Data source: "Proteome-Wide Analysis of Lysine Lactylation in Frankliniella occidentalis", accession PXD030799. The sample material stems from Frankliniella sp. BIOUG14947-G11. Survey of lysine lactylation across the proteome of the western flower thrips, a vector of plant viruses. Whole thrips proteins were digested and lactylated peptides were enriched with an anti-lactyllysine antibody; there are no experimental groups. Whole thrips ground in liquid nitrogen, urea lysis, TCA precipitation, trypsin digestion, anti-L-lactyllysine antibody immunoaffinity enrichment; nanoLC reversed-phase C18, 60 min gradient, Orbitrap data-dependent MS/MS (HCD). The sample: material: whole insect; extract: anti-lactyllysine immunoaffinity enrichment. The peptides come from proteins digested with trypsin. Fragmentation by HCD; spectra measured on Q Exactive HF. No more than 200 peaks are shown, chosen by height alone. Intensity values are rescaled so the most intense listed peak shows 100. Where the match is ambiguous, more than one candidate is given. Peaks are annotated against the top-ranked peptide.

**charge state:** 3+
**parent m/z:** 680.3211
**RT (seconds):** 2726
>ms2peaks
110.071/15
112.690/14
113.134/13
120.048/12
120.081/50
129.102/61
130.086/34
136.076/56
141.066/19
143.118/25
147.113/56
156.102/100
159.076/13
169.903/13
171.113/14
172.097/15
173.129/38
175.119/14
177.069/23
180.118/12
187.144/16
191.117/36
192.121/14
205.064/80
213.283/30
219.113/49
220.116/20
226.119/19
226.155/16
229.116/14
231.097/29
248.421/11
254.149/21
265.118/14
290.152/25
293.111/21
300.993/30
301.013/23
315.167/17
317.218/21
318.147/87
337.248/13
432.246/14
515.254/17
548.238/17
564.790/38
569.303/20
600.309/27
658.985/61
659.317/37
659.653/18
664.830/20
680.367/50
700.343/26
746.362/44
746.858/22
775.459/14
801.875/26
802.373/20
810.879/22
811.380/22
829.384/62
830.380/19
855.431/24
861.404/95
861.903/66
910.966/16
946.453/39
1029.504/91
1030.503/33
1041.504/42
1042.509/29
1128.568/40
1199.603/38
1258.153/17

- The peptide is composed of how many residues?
  Its length is 17 residues.

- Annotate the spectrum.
  110.071 is H immonium, 120.048 is a1, 129.102 is y1-H2O, 130.086 is y1-NH3, 136.076 is Y immonium, 141.066 is b2-CH4SO, 143.118 is internal GL-CO, 147.113 is y1, 171.113 is internal GL, 177.069 is a2, 205.064 is b2, 231.097 is internal TE, 254.149 is b3-CH4SO, 265.118 is internal EY-CO, 290.152 is a3, 293.111 is internal EY, 317.218 is y3, 318.147 is b3, 432.246 is y4, 515.254 is y8++, 548.238 is b5, 564.790 is y9++, 569.303 is y5, 600.309 is y10++, 658.985 is p-CH4SO+++, 659.317 is p-CH4SO+++ 13C, 659.653 is p-CH4SO+++ 13C2, 664.830 is y11++, 700.343 is y6, 746.362 is y12++, 746.858 is y12++ 13C, 801.875 is y13-H2O++, 802.373 is y13-H2O++ 13C, 810.879 is y13++, 811.380 is y13++ 13C, 829.384 is y7, 861.404 is y14++, 861.903 is y14++ 13C, 946.453 is y16++, 1029.504 is y8, 1030.503 is y8 13C, 1128.568 is y9, 1199.603 is y10

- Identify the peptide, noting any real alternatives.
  {"M[Oxidation]GLTEYEAVK[Lactyl]EMHDGIK": 0.90}

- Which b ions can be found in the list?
  b2, b3 and b5.